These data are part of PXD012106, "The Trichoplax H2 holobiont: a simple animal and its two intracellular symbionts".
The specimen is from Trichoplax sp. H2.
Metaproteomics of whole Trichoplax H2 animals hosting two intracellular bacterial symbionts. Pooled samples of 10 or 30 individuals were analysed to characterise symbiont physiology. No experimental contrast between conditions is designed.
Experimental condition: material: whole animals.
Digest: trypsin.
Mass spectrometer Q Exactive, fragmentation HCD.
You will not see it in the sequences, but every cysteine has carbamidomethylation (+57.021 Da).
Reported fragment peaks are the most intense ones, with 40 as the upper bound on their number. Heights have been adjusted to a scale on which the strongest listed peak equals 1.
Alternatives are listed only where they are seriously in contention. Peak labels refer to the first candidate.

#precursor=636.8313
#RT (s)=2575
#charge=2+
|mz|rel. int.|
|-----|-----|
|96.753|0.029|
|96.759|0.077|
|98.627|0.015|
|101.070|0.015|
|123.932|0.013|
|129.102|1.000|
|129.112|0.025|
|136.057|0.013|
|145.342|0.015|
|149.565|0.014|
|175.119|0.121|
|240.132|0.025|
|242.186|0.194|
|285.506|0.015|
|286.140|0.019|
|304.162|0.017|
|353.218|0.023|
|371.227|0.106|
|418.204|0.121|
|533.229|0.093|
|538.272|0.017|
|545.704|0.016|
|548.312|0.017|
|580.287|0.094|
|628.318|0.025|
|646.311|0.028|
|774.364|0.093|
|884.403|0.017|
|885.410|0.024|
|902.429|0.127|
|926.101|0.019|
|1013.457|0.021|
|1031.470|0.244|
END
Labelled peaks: 175.119 y1 | 304.162 y2 | 418.204 y3 | 533.229 y4 | 646.311 y5 | 774.364 y6 | 902.429 y7 | 1031.470 y8 | 580.287 y9++ | 242.186 b2 | 371.227 b3 | 885.410 y7-NH3 | 1013.457 y8-H2O | 353.218 b3-H2O | 628.318 parent-NH3++ | 101.070 imm(Q) | 129.112 imm(R)
Interpretation: LKEQQLDNER
Probability correct: 0.99
Modified residues: none
Monoisotopic mass: 1271.6470 Da
Precursor error: +0.8 ppm
Intensity explained: 51%
Cleavages seen: 9 of 9
Protein match: Calponin-homology (CH) domain-containing protein (TRIADDRAFT_58054, B3S2K1)
Neutral mass: 1271.648 Da
Stretches of unproven order: none